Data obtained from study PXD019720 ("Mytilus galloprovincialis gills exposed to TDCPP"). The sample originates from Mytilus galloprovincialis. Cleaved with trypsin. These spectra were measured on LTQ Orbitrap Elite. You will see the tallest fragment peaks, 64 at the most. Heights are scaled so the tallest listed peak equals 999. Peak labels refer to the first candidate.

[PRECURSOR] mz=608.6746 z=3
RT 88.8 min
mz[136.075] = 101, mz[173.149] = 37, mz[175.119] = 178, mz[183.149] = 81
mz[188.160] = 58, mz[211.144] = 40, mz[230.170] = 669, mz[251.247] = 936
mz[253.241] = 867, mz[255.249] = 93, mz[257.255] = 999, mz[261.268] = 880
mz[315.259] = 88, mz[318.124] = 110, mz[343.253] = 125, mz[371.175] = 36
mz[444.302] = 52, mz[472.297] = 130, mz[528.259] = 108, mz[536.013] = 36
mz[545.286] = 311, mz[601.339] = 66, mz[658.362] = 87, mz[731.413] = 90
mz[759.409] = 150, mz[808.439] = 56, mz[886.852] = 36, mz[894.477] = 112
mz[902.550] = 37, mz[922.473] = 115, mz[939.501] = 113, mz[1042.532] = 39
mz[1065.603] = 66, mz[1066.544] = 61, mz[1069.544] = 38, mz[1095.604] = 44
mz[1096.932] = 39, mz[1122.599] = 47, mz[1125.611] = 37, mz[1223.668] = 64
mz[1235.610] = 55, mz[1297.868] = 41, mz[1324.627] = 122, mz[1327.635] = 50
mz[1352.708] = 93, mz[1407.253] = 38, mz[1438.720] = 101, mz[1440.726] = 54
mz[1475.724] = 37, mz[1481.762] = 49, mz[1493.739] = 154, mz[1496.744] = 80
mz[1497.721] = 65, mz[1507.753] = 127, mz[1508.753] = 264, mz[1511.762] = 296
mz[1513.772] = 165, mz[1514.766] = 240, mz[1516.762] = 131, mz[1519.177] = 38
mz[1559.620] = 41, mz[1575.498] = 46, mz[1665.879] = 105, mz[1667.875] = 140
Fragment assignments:
136.075: Imm-Y
175.119: y1
230.170: intact tag
315.259: a1
318.124: y2-NH3
343.253: b1
444.302: a2
472.297: b2
528.259: y4-NH3
545.286: y4
601.339: b3
658.362: b4
731.413: a5
759.409: b5
894.477: a6
902.550: y5
922.473: b6
1065.603: y6
1223.668: y8
1352.708: y9
1481.762: y10
Best hit: [+229.1629]-LEEGTYK[+229.1629]PIC[+57.0215]R
Reliability: 0.99
Modifications: a TMT 6/10/11-plex tag on the N-terminus, a TMT 6/10/11-plex tag on K7 and carbamidomethylation on C10
Theoretical neutral mass: 1823.0017 Da
Explained intensity: 29%
Cleavages seen: 8 of 10
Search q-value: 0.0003
Source protein: CD80-like immunoglobulin C2-set domain-containing protein (MGAL_10B046992, A0A8B6GVE1)
Species: Mytilus galloprovincialis
Precursor neutral mass: 1823.002 Da